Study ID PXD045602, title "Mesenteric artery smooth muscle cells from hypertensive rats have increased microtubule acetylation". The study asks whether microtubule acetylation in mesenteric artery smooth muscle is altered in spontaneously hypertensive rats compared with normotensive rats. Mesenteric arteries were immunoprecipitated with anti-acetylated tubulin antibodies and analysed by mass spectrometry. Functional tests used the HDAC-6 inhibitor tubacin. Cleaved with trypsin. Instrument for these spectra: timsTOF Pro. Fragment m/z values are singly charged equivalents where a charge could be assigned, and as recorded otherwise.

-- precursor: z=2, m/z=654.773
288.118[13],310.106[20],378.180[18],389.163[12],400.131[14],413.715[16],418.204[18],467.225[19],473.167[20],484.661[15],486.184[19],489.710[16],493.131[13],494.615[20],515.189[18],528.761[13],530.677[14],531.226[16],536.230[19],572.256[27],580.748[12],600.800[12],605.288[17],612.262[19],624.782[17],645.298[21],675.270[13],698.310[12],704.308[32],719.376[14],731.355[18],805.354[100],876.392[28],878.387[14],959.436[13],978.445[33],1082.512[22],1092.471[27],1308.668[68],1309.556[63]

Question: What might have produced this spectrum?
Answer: SEDTATYYC(+57.02)AK
Conf.: very strong

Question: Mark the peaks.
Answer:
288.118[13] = internal-DTA,310.106[20] = n/a,378.180[18] = y3,389.163[12] = internal-DTAT,400.131[14] = n/a,413.715[16] = n/a,418.204[18] = n/a,467.225[19] = n/a,473.167[20] = n/a,484.661[15] = n/a,486.184[19] = b5-18,489.710[16] = n/a,493.131[13] = n/a,494.615[20] = n/a,515.189[18] = n/a,528.761[13] = n/a,530.677[14] = n/a,531.226[16] = n/a,536.230[19] = n/a,572.256[27] = n/a,580.748[12] = n/a,600.800[12] = n/a,605.288[17] = n/a,612.262[19] = n/a,624.782[17] = n/a,645.298[21] = n/a,675.270[13] = n/a,698.310[12] = n/a,704.308[32] = y5,719.376[14] = n/a,731.355[18] = n/a,805.354[100] = y6,876.392[28] = y7,878.387[14] = n/a,959.436[13] = y8-18,978.445[33] = n/a,1082.512[22] = n/a,1092.471[27] = y9,1308.668[68] = n/a,1309.556[63] = n/a

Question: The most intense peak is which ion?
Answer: You are looking at y6 at m/z 805.354, which corresponds to the last 6 residues (TYYCAK), charge 1+.

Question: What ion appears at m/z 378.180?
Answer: Assignment for m/z 378.180: y3, i.e. the last 3 residues (CAK), charge 1+.

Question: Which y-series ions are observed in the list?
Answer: y3, y5, y6, y7 and y9.

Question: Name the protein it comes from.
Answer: Ig-like domain-containing protein (ENSRNOG00000063707, A0A8I5Y662), residues 88 to 98; it is shared, with other genes numbering 3.